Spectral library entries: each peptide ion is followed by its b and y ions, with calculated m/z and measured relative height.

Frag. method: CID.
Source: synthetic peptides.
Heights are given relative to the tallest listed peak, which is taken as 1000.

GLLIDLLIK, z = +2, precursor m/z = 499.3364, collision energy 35
147.113[53] y1+,171.113[173] b2+,
243.686[40] y4++,260.197[187] y2+,
284.197[480] b3+,373.281[80] y3+,
397.281[280] b4+,414.284[800] y7++,
470.826[133] y8++,486.365[93] y4+,
512.308[67] b5+,601.392[586] y5+,
625.392[107] b6+,714.476[1000] y6+,
738.476[240] b7+,827.560[907] y7+,
851.560[280] b8+

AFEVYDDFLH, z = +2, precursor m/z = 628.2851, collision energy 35
219.113[250] b2+,269.161[40] y2+,
348.155[370] b3+,405.177[90] y6++,
416.229[80] y3+,447.224[390] b4+,
519.232[160] y8++,531.256[120] y4+,
592.767[90] y9++,610.287[350] b5+,
646.283[320] y5+,725.314[50] b6+,
809.346[1000] y6+,840.341[50] b7+,
908.415[460] y7+,987.409[20] b8+,
1037.457[370] y8+,1100.494[20] b9+

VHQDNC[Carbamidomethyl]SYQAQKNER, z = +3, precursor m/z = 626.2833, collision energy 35
209.606[20] y3++,237.135[200] b2+,
365.193[40] b3+,373.201[10] y6++,
418.204[40] y3+,480.220[20] b4+,
518.762[10] y8++,546.299[40] y4+,
562.278[20] y9++,602.246[10] b10++,
642.294[20] y10++,674.358[40] y5+,
699.315[140] y11++,745.395[70] y6+,
756.828[240] y12++,820.858[1000] y13++,
841.326[10] b7+,851.866[30] b14++,
873.454[40] y7+,889.387[20] y14++

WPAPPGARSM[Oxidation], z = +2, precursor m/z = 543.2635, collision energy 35
166.053[60] y1+,284.139[100] b2+,
317.652[50] y6++,355.176[540] b3+,
366.179[620] y7++,401.697[140] y8++,
409.186[10] y3+,450.224[200] y9++,
452.229[130] b4+,460.741[20] b9++,
480.223[20] y4+,537.245[20] y5+,
634.298[250] y6+,731.350[1000] y7+,
802.388[260] y8+,899.440[80] y9+,
920.474[160] b9+

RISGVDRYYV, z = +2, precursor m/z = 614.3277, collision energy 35
270.192[50] b2+,281.150[80] y2+,
314.674[20] b6++,357.224[30] b3+,
392.725[450] b7++,414.246[40] b4+,
444.213[160] y3+,474.257[160] b8++,
513.314[140] b5+,536.277[10] y9++,
555.788[360] b9++,600.314[1000] y4+,
628.341[980] b6+,715.341[50] y5+,
784.442[10] b7+,814.409[20] y6+,
871.431[50] y7+,958.463[210] y8+,
1071.547[200] y9+